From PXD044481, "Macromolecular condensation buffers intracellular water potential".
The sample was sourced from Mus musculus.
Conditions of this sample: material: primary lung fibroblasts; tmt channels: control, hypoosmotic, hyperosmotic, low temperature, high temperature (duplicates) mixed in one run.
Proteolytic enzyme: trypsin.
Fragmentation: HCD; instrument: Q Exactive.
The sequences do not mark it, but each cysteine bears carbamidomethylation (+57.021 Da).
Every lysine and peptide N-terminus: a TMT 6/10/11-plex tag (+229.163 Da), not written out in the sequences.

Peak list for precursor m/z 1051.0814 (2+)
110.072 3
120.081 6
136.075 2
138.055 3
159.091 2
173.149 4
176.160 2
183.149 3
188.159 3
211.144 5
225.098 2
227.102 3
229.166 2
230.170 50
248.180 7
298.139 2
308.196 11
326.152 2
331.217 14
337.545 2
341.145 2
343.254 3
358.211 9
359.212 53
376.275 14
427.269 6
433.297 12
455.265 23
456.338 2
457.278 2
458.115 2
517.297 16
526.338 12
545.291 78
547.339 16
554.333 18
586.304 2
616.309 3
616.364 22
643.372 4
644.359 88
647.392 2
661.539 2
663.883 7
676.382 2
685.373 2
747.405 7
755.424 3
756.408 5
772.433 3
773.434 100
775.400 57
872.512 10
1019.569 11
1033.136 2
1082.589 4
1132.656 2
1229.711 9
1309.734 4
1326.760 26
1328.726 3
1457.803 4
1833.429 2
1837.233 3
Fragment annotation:
376.275,y1
433.297,y2
547.339,y3
676.382,y4
773.434,y5
1019.569,y7
1132.656,y8
1229.711,y9
1326.760,y10
663.883,y10++
1457.803,y11
359.212,b1
545.291,b2
644.359,b3
775.400,b4
1082.589,b7
1328.726,b9
755.424,y5-H2O
756.408,y5-NH3
1309.734,y10-NH3
331.217,a1
517.297,a2
616.364,a3
747.405,a4
183.149,internal PI-CO
211.144,internal PI
227.102,internal PE
308.196,internal PPI
326.152,internal MPP
341.145,internal PEN
358.211,internal PIF
455.265,internal PPIF
457.278,internal PIFV
554.333,internal PPIFV
120.081,Imm-F
159.091,Imm-W
230.170,tag ion
First choice: EWVMPPIFVPENGK (confidence 99%)
Modifications: only the fixed ones | Elemental formula: C94[13C]8H155N19[15N]2O24S | Calculated monoisotopic mass: 2100.1484 Da | Share of listed intensity explained: 88% | Cleavages seen: 12 of 13 | Order taken from the database: F8-V9